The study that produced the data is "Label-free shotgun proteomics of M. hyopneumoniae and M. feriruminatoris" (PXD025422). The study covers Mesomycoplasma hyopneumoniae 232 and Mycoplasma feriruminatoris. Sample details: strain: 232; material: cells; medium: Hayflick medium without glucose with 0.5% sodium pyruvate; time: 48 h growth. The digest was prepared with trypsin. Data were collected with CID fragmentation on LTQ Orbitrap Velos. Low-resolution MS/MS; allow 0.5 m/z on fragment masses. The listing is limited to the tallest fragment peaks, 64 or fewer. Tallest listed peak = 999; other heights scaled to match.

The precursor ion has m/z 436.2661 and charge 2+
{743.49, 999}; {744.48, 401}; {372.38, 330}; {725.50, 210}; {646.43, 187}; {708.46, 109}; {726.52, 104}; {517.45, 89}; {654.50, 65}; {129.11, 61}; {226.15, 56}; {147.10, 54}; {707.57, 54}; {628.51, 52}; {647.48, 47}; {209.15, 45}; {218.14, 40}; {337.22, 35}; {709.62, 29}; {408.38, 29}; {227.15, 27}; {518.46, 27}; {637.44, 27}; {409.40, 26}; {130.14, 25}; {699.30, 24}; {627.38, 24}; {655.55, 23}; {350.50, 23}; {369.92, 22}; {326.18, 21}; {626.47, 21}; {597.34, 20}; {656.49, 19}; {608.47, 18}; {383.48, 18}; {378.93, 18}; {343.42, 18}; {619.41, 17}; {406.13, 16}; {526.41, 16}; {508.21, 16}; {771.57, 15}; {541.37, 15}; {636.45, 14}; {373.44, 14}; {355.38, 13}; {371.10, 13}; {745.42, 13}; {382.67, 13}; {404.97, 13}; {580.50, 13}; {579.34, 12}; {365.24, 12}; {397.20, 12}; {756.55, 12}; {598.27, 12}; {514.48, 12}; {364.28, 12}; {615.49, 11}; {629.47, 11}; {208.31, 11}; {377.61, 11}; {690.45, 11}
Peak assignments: y1 (147.10), y2 (218.14), y5 (517.45), y6 (646.43), y7 (743.49), y7²⁺ (372.38), b2 (226.15), b6 (654.50), b7 (725.50), y1-H2O (129.11), y6-H2O (628.51), b2-NH3 (209.15), b3-H2O (337.22), b6-NH3 (637.44), b7-H2O (707.57), b7-NH3 (708.46), a6 (626.47), y5+i (518.46), y6-H2O+i (629.47), y6+i (647.48), b6+i (655.55), b7-NH3+i (709.62), b7+i (726.52), y7+i (744.48)
Potential peptides:
* KPEVSLAK (0.99)
Calculated monoisotopic mass: 870.5175 Da | Precursor error: +0.2 ppm | Matched intensity: 82% | Precursor neutral mass: 870.518 Da | Order not shown by the fragments: V4-L6